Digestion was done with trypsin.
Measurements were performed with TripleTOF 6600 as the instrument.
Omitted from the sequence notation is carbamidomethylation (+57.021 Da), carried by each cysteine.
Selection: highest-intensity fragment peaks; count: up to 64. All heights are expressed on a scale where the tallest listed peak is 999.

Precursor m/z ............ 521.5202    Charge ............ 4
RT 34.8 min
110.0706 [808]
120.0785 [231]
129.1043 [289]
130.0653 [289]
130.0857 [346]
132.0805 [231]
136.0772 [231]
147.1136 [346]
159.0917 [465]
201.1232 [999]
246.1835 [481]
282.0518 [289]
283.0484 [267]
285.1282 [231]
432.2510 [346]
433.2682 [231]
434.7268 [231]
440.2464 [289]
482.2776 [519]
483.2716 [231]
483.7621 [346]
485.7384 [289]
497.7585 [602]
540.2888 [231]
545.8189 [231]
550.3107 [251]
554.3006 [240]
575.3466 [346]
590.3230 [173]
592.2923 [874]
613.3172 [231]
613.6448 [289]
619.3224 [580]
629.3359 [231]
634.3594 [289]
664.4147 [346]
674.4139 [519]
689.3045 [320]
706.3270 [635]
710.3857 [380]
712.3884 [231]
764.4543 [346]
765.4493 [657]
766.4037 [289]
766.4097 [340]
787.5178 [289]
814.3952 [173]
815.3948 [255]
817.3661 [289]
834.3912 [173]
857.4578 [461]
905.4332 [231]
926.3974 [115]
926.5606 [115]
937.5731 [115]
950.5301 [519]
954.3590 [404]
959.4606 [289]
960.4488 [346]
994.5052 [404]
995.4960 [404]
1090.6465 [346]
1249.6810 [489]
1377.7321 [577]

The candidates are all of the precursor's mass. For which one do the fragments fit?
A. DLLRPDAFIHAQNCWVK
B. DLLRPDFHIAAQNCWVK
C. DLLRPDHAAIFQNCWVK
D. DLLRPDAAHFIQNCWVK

Candidate B: DLLRPDFHIAAQNCWVK. Ion types: b and y; matched: 9 for A, 13 for B, 8 for C and 8 for D.

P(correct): 99%
Peak identities: y1 +K = 147.11, y2 +V = 246.18, y4 +CW = 592.29, y5 +N = 706.33, y6 +Q = 834.39, y7 +A = 905.43, b6 = 710.39, b7 +F = 857.46, b8 +H = 994.51, b8++ = 497.76, b9++ +I = 554.30, b11 +AA = 1249.68, b12 +Q = 1377.73, y1-H2O = 129.10, y1-NH3 = 130.09, y5-NH3 = 689.30, y6-NH3 = 817.37, b16-NH3++ = 960.45, a2 = 201.12, internal LRPD = 482.28, imm H = 110.07, imm F = 120.08, imm W = 159.09